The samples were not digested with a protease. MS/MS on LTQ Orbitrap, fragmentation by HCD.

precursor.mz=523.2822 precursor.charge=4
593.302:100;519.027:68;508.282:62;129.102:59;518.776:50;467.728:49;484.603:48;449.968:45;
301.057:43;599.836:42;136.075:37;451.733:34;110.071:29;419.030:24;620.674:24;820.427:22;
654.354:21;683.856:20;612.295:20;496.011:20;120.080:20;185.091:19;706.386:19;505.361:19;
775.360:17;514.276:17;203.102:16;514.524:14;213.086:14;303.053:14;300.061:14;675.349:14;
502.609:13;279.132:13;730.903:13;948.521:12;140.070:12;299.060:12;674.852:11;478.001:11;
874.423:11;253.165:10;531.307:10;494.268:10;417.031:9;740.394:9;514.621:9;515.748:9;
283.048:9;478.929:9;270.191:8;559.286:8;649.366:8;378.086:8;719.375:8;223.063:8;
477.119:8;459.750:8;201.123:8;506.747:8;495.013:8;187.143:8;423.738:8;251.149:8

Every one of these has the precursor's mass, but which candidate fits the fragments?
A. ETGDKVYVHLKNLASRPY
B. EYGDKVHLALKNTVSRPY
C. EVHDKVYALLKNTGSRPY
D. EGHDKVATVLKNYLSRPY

The answer is ETGDKVYVHLKNLASRPY, option A.

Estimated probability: 99%
Fragment annotation: imm(H) 110.071, imm(Y) 136.075, a2 203.102, b2-H2O 213.086, int HL 251.149, y2 279.132, p-H2O^4 518.776, p-NH3^4 519.027, y9^2 531.307, y5 593.302, y10^2 599.836, b6-H2O 612.295, y16^3 620.674, y11^2 649.366, y17^3 654.354, b12-H2O^2 683.856, y6 706.386, y12^2 730.903, b13-H2O^2 740.394, b7-H2O 775.360, y7 820.427, b8-H2O 874.423, y8 948.521